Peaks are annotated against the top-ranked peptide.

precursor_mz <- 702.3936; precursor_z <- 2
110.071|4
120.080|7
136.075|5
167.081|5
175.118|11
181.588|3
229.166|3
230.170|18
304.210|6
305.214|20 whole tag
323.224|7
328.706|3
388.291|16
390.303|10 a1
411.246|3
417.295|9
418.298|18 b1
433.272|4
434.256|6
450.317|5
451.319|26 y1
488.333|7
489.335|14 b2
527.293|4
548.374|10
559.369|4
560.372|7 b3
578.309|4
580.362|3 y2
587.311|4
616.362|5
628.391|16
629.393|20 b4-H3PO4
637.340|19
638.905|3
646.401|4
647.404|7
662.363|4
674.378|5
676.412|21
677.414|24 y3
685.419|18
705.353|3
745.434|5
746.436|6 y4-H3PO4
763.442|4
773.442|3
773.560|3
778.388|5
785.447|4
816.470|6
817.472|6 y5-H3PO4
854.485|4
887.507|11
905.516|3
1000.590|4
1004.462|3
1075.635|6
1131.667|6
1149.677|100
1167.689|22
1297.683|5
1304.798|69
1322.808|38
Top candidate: [TMTpro]-LAAS[Phospho]PEK[TMTpro]
Confidence in the match: high
Modifications: a TMTpro tag on the N-terminus, phosphorylation on S4 and a TMTpro tag on K7; Chemical formula: C47[13C]14H105N10[15N]4O20P; Precursor error: +0.6 ppm; Intensity explained: 22%; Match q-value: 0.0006; Order taken from the database: none

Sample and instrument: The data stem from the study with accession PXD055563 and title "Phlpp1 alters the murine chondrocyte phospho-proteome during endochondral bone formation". The sample under study is from Mus musculus. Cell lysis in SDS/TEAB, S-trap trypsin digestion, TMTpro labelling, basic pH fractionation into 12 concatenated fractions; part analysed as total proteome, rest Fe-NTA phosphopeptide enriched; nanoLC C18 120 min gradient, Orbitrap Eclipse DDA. The sample: material: chondrocytes; extract: phosphopeptide enriched (Fe-NTA); fraction: 11. Digestion was done with trypsin.